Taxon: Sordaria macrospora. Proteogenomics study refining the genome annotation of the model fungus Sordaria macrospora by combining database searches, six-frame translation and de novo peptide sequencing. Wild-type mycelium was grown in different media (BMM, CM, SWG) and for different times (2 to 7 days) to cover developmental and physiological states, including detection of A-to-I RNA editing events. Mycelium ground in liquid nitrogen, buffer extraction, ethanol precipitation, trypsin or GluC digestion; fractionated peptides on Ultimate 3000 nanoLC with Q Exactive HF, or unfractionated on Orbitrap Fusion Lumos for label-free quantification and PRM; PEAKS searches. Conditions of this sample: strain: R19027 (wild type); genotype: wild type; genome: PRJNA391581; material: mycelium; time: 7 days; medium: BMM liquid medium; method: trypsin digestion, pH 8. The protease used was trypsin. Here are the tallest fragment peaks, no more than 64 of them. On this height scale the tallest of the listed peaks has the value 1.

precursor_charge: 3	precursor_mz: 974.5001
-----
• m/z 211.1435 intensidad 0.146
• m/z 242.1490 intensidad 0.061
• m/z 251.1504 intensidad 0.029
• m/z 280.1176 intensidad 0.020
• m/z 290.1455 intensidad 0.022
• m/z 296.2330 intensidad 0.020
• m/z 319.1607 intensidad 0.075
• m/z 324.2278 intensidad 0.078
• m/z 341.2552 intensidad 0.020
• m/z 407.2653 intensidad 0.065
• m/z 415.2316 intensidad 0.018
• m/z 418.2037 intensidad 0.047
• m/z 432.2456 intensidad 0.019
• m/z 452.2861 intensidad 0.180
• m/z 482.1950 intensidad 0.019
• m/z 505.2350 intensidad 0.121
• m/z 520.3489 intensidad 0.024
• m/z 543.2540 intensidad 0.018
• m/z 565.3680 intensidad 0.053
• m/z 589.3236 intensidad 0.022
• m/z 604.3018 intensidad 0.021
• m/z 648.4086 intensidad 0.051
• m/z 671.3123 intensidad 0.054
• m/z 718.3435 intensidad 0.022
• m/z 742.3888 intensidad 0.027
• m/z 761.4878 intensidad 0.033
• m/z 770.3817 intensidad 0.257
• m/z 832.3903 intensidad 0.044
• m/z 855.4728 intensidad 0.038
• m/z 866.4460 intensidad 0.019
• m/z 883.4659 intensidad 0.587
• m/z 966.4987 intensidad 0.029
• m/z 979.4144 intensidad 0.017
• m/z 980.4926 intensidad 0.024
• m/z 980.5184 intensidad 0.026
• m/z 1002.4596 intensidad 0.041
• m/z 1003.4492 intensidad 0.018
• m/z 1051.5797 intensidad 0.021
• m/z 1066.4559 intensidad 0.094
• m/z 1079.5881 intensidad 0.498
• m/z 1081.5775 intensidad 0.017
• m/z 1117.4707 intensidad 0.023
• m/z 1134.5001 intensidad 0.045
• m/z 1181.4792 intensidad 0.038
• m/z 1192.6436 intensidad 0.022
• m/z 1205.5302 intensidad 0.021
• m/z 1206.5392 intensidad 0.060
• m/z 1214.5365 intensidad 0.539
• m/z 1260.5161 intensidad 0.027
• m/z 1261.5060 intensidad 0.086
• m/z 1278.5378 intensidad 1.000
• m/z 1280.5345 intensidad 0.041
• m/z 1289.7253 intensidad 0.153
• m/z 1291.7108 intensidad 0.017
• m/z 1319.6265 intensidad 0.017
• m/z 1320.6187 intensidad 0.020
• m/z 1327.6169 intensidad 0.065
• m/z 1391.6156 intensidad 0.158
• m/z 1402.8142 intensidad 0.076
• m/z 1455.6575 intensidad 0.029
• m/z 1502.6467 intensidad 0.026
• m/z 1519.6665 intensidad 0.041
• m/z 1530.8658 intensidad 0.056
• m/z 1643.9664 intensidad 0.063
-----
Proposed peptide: HLYEQVIPVPLIQLPDSM[Oxidation]NNVSGADR
Certainty: 99%
Molecular formula: C128H205N35O41S; Monoisotopic mass: 2920.4753 Da; Backbone bonds with an ion: 20 of 25; Protein match: Phosphodiesterase (SMACR_01913, A0A8S8ZWZ8); Protein positions: 137-162; Species: Sordaria macrospora; Residues whose order the peaks leave open: H1-L2, Y3-E4, P10-L11, G23-A24, D25-R26
Labelled peaks:
- int IP, 211.1435
- int IQ, 242.1490
- b(2), 251.1504
- y(2), 290.1455
- int PLI, 324.2278
- int IPVP, 407.2653
- y(4), 418.2037
- int PLIQ, 452.2861
- y(5), 505.2350
- int PVPLI, 520.3489
- b(4), 543.2540
- int PLIQL, 565.3680
- y(6), 604.3018
- int PVPLIQ, 648.4086
- b(5), 671.3123
- y(7), 718.3435
- a(6), 742.3888
- b(6), 770.3817
- y(8), 832.3903
- a(7), 855.4728
- b(7)-NH3, 866.4460
- b(7), 883.4659
- y(9), 979.4144
- b(8), 980.5184
- y(10)-CH4SO, 1002.4596
- y(10), 1066.4559
- b(9), 1079.5881
- y(11), 1181.4792
- y(12)-CH4SO, 1214.5365
- y(12)-H2O, 1260.5161
- y(12)-NH3, 1261.5060
- y(12), 1278.5378
- b(11), 1289.7253
- y(13)-CH4SO, 1327.6169
- y(13), 1391.6156
- b(12), 1402.8142
- y(14)-NH3, 1502.6467
- y(14), 1519.6665
- b(13), 1530.8658
- b(14), 1643.9664